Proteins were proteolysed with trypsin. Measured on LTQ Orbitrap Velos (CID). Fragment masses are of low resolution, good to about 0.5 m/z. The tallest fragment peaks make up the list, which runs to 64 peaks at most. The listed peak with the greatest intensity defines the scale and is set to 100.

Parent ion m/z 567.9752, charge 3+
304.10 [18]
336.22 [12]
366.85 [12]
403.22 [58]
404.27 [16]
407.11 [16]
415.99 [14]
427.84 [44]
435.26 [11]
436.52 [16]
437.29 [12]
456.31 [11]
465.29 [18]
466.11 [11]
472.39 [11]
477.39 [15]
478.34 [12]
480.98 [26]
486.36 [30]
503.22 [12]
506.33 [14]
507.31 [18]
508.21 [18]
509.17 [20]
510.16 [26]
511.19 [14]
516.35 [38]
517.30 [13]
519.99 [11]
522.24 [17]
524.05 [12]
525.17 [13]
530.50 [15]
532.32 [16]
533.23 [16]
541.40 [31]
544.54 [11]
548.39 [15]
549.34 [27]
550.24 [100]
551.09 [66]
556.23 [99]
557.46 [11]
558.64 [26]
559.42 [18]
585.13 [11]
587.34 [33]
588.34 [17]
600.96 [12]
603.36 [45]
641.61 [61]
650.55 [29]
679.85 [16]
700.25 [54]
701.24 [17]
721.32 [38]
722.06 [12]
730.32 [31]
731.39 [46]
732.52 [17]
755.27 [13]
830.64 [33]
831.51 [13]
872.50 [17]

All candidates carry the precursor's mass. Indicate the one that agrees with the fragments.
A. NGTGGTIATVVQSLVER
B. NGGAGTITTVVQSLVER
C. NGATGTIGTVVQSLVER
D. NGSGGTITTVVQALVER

C, that is, NGATGTIGTVVQSLVER. The b and y ions that match come to 11 for A, 9 for B, 13 for C and 7 for D.

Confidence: near certain
Peak assignments:
  304.10 y2
  403.22 y3
  516.35 y4
  603.36 y5
  731.39 y6
  830.64 y7
  465.29 y8^2
  544.54 y10^2
  600.96 y11^2
  679.85 y13^2
  730.32 y14^2
  872.50 b10
  486.36 b11^2
  550.24 b12^2
  650.55 b14^2
  700.25 b15^2
  427.84 b10-H2O^2
  541.40 b12-H2O^2
  404.27 y3 13C
  517.30 y4 13C
  732.52 y6 13C
  831.51 y7 13C